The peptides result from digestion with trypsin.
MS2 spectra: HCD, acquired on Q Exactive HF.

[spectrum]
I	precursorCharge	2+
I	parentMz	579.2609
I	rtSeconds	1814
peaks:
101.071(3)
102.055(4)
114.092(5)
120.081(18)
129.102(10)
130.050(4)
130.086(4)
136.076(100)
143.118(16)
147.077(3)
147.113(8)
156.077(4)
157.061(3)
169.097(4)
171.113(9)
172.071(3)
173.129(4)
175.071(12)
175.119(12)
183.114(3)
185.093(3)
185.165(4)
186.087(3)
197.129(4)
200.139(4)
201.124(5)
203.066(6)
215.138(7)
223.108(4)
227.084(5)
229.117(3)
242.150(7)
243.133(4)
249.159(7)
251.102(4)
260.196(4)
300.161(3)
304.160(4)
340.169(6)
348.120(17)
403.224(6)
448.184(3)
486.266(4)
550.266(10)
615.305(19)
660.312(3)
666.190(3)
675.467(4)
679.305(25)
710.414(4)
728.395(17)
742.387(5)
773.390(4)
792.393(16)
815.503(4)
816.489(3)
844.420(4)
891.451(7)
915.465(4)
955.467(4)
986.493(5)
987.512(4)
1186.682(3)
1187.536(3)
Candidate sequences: {"DSYLEM(+15.99)VER": "99%"}
PTMs: oxidation on M6; Theoretical neutral mass: 1156.5070 Da; Precursor mass error: +0.2 ppm; Stretches of unproven order: D1-S2
Peak labels: 175.119 is y1 | 304.160 is y2 | 403.224 is y3 | 550.266 is y4 | 679.305 is y5 | 792.393 is y6 | 955.467 is y7 | 203.066 is b2 | 486.266 is y4-CH4SO | 728.395 is y6-CH4SO | 891.451 is y7-CH4SO | 348.120 is b3-H2O | 175.071 is a2 | 201.124 is VE-CO internal | 215.138 is LE-CO internal | 223.108 is SY-CO internal | 229.117 is VE internal | 243.133 is LE internal | 251.102 is SY internal | 102.055 is immonium E | 136.076 is immonium Y